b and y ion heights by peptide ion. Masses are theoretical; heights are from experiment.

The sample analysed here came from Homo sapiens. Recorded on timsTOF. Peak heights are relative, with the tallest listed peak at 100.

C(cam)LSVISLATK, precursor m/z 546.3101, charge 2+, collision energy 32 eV
432.282 46 y4
519.314 34 y5
632.398 21 y6
731.466 46 y7
818.498 100 y8
931.582 42 y9

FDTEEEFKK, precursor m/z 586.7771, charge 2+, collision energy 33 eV
263.103 53 b2
275.208 40 y2
364.150 42 b3
422.276 94 y3
551.319 40 y4
680.361 71 y5
751.278 35 b6
809.404 72 y6
910.452 100 y7
1025.479 34 y8

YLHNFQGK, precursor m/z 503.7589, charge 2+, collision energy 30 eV
332.193 54 y3
414.214 29 b3
479.261 31 y4
528.257 20 b4
593.304 88 y5
675.325 66 b5
730.363 100 y6
803.383 24 b6
843.447 26 y7